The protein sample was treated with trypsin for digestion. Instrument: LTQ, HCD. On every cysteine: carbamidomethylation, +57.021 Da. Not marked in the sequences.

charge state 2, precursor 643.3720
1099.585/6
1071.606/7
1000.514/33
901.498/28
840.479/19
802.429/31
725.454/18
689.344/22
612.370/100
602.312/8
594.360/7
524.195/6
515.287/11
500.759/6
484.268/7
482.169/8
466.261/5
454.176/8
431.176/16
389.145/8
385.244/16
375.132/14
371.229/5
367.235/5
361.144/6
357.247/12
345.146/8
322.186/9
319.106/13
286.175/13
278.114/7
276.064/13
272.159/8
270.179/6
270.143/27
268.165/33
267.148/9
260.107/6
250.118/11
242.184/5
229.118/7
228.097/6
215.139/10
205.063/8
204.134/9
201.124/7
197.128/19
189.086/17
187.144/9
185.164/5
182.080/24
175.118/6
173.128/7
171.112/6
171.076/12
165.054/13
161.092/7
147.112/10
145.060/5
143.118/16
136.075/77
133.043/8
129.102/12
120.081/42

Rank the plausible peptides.
LTAVVISSPEAAK
Confidence: confident, 99%
Alternatives: n/a

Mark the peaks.
129.102	y1-18
147.112	y1
187.144	a2
197.128	b2-18
201.124	y2-17
215.139	b2
268.165	b3-18
270.179	internal AVV
272.159	y3-17
286.175	b3
357.247	a4
367.235	b4-18
371.229	internal TAVV
385.244	b4
602.312	y6
689.344	y7
802.429	y8
901.498	y9
1071.606	y11
Apparently also in the isolation window: STVCDIPPTGLK (2+), giving b2 189.086, y6 612.370, y7 725.454, y8 840.479, y9 1000.514, y10 1099.585